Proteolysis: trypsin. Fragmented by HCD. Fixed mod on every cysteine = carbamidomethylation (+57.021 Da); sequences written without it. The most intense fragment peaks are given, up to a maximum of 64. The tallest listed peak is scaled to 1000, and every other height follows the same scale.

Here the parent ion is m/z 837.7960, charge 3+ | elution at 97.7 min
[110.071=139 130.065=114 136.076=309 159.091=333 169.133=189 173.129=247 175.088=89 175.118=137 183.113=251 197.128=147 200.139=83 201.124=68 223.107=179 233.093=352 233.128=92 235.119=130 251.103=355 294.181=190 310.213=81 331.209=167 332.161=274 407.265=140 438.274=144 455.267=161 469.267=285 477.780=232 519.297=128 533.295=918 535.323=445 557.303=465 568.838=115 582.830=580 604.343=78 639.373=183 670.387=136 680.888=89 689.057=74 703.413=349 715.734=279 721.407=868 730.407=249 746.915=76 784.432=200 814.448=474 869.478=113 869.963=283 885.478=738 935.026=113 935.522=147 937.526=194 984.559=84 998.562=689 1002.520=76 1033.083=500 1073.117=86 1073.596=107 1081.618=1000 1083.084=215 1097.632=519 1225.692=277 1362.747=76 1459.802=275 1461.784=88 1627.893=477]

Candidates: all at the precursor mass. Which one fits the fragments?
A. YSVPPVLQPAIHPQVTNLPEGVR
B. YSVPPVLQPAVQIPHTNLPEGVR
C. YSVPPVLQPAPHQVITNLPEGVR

Chosen: C (YSVPPVLQPAPHQVITNLPEGVR). The b and y ions that match come to 15 for A, 15 for B and 19 for C.

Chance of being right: 99%
Fragment annotation: imm(H) = 110.071; imm(Y) = 136.076; VP-CO internal = 169.133; y(1)+ = 175.118; VP internal = 197.128; a(2)+ = 223.107; b(2)-H2O+ = 233.093; PH internal = 235.119; b(2)+ = 251.103; VPP internal = 294.181; PVL internal = 310.213; y(3)+ = 331.209; b(3)-H2O+ = 332.161; PPVL internal = 407.265; PVLQ internal = 438.274; PPVLQ internal = 535.323; y(5)+ = 557.303; y(11)-H2O++ = 604.343; y(6)+ = 670.387; y(20)+++ = 721.407; y(13)++ = 730.407; y(7)+ = 784.432; y(15)++ = 814.448; y(16)-H2O++ = 869.478; y(16)-NH3++ = 869.963; y(8)+ = 885.478; y(17)++ = 935.026; y(17)++ M+1 = 935.522; y(18)++ = 984.559; y(9)+ = 998.562; y(19)++ = 1033.083; y(20)++ = 1081.618; y(10)+ = 1097.632; y(11)+ = 1225.692; y(12)+ = 1362.747; y(13)+ = 1459.802; y(15)+ = 1627.893